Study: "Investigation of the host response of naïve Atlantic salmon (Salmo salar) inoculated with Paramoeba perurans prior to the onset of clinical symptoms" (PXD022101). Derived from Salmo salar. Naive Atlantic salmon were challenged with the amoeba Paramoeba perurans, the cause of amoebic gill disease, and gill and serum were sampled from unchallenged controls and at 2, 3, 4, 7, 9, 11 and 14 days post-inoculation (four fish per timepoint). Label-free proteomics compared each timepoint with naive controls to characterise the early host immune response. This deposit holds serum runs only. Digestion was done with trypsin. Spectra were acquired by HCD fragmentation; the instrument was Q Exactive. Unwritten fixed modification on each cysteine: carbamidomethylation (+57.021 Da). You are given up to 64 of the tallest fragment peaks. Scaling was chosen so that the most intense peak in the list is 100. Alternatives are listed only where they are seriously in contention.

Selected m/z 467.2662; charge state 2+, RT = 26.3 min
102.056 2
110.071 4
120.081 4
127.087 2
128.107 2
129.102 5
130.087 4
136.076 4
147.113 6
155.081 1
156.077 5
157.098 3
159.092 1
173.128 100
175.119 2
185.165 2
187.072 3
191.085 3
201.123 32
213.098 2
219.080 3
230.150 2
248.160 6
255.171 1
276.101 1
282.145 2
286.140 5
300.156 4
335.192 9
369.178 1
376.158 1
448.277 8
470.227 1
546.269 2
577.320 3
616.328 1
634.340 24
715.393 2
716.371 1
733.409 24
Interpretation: SLVGELSTK
P(correct): 0.99
PTMs: none | Chemical formula: C40H72N10O15 | Theoretical neutral mass: 932.5179 Da | Intensity explained: 84% | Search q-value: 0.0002 | Taxon: Salmo salar | Precursor neutral mass: 932.518 Da | Order taken from the database: S1-L2
Fragment annotation:
ion	m/z
y1	147.11
y2	248.16
y3	335.19
y4	448.28
y5	577.32
y6	634.34
y7	733.41
b2	201.12
y1-H2O	129.10
y1-NH3	130.09
y2-H2O	230.15
y6-H2O	616.33
y7-H2O	715.39
a2	173.13
internal VG	157.10
internal GE	187.07
internal GEL-H2O	282.15
internal VGE	286.14
internal GEL	300.16
imm(E)	102.06